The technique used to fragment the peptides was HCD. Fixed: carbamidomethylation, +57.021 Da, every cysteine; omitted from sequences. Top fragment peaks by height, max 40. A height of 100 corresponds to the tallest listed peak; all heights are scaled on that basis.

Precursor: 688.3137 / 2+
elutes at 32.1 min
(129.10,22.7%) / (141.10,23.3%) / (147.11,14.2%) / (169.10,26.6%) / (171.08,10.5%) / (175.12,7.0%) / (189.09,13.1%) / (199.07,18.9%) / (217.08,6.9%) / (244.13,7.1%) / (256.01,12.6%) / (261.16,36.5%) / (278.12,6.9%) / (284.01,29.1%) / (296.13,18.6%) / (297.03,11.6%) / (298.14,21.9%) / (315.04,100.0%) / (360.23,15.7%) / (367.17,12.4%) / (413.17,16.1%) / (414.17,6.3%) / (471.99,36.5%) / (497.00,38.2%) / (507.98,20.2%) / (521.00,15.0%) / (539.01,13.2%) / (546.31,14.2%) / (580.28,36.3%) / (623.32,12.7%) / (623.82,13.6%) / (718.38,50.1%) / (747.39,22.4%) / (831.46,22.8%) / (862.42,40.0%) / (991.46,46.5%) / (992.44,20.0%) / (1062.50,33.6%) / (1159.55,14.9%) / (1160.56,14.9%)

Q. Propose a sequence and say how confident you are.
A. ESPAEDSNWVNK
Conf.: 99%

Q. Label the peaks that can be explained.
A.
- y(1)-H2O+, 129.10
- y(1)+, 147.11
- a(2)+, 189.09
- b(2)-H2O+, 199.07
- b(2)+, 217.08
- y(2)-NH3+, 244.13
- y(2)+, 261.16
- b(3)-H2O+, 296.13
- PAE internal, 298.14
- y(3)+, 360.23
- b(4)-H2O+, 367.17
- PAED internal, 413.17
- y(4)+, 546.31
- y(10)++, 580.28
- y(6)+, 747.39
- y(7)+, 862.42
- y(8)+, 991.46
- y(9)+, 1062.50
- y(10)+, 1159.55

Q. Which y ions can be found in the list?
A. y1, y2, y3, y4, y6, y7, y8, y9 and y10.

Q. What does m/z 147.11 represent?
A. You are looking at y(1)+ at m/z 147.11, which corresponds to the last residue (K), charge 1+.

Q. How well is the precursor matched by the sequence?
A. Error in ppm: +5.6 (calculated m/z 688.3099).